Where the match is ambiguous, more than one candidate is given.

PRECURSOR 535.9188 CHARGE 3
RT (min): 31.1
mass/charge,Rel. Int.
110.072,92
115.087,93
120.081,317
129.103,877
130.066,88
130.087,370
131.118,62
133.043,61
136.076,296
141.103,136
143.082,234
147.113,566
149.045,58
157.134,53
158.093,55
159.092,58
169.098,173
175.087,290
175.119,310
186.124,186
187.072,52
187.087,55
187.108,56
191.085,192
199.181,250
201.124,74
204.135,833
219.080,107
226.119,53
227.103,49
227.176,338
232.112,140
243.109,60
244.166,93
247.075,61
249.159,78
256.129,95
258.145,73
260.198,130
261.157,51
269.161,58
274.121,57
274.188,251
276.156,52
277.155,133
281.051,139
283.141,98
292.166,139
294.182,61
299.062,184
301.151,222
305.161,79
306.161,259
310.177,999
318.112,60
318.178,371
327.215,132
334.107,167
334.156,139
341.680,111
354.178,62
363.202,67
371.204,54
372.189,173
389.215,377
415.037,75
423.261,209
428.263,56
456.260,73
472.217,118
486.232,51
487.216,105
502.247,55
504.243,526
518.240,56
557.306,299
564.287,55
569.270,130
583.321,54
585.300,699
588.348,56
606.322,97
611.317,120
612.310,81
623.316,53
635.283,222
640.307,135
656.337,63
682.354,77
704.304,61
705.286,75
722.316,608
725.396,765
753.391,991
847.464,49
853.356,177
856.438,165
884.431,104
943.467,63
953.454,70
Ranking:
1. LGREEPAMSMDANGK - 99%
Monoisotopic mass: 1604.7287 Da
Precursor error: +3.7 ppm
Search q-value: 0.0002
Species: Mus musculus
Observed mass: 1604.735 Da
Identified fragments:
129.103  y1-H2O
130.087  y1-NH3
147.113  y1
186.124  y2-H2O
187.108  y2-NH3
204.135  y2
243.109  internal-ANG
301.151  y3-NH3
318.112  internal-MDA
318.178  y3
327.215  b3
334.107  internal-SMD
341.680  b6^2
371.204  y4-H2O
372.189  y4-NH3
389.215  y4
428.263  a4
456.260  b4
472.217  internal-GREE
486.232  b9^2
487.216  y5-NH3
504.243  y5
557.306  a5
585.300  b5
635.283  y6
682.354  b6
704.304  y7-H2O
705.286  y7-NH3
722.316  y7
725.396  a7
753.391  b7
853.356  y8
856.438  a8
884.431  b8
953.454  b9-H2O

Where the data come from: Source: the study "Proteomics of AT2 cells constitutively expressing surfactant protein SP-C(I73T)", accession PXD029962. Sample species: Mus musculus. Sample conditions: strain: C57BL/6J; material: isolated lung alveolar type 2 cells; genotype: Sftpc I73T knock-in with Emc3 deletion in AT2 cells (I73T/CreERT;Emc3 flox/flox). Proteolysis: trypsin. Setup: Q Exactive HF, HCD.